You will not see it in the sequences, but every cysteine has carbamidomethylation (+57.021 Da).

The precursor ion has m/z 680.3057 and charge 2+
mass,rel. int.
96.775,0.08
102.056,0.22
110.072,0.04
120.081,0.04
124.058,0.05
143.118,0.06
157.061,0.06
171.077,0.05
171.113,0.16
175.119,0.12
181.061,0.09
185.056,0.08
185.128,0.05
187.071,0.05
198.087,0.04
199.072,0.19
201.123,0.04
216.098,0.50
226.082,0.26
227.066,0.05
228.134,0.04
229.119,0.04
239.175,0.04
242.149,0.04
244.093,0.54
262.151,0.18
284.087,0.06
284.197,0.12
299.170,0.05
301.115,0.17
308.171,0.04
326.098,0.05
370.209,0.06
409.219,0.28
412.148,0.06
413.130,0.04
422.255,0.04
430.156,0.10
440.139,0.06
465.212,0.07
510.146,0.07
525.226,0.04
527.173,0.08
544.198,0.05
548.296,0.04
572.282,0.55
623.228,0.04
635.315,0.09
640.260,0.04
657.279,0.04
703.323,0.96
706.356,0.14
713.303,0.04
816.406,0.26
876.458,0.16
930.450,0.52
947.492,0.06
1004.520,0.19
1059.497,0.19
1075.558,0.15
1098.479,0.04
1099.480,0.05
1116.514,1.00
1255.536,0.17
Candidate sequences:
- NEGENIM(ox)YFAR | more likely than not
- NEGENLM(ox)YFAR | less likely
Measured neutral mass: 1358.597 Da
Fragment annotation (first sequence): 1116.514 -> y9; 703.323 -> y5; 244.093 -> b2; 930.450 -> y7; 216.098 -> a2; 226.082 -> b2-H2O; 816.406 -> y6; 102.056 -> immonium E; 1059.497 -> y8; 301.115 -> b3; 175.119 -> y1; 430.156 -> b4; 527.173 -> b5-NH3; 284.087 -> b3-NH3; 412.148 -> b4-H2O; 1099.480 -> y9-NH3; 187.071 -> EG internal; 227.066 -> b2-NH3; 544.198 -> b5; 413.130 -> b4-NH3; 657.279 -> b6; 640.260 -> b6-NH3; 120.081 -> immonium F; 228.134 -> NI internal

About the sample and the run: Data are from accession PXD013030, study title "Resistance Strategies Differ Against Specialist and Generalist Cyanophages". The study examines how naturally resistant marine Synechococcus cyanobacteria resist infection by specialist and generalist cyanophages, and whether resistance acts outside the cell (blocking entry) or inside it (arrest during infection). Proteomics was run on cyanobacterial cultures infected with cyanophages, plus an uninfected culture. Conditions of this sample: organism: Synechococcus; treatment: cyanophage infection. The digestion used trypsin. Acquisition: HCD on Q Exactive.